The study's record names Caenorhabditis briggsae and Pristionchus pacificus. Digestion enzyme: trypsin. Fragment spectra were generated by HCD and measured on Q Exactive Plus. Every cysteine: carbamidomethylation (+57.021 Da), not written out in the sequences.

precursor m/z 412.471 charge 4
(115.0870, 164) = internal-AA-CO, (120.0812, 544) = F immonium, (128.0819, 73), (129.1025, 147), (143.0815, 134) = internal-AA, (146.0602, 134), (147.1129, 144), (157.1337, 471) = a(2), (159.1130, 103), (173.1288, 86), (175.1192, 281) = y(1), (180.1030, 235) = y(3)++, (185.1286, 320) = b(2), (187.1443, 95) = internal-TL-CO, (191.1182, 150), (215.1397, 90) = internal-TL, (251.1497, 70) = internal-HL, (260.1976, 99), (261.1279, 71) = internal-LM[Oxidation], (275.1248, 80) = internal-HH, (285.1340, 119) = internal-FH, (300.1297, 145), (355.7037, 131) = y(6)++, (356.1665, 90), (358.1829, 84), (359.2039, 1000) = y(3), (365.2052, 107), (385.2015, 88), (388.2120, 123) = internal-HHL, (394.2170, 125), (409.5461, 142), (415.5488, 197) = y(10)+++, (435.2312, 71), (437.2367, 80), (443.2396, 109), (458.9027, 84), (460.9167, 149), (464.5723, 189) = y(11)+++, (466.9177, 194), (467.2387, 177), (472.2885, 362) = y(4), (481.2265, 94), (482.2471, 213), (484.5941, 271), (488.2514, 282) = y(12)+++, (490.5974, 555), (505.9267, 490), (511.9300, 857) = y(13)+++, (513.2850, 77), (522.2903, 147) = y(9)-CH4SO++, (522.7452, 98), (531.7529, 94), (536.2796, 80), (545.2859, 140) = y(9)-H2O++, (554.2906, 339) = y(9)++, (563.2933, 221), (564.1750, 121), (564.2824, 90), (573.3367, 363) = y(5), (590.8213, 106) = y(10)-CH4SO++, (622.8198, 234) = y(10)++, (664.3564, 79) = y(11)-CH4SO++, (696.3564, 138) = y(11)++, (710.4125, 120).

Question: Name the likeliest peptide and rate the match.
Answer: IAAFHHLM[Oxidation]HTLPSR (confidence 99%)

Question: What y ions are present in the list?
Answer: y1, y3, y4, y5, y6, y9, y10, y11, y12 and y13.

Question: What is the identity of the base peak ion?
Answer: Identity of m/z 359.2039: y(3) - the last 3 residues (PSR), charge 1+.

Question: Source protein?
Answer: Uncharacterized protein (WBGene00094952, A0A2A6BJL2, Pristionchus pacificus), residues 760 to 773; it is shared, with other genes numbering 1.

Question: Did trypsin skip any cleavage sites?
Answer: Zero.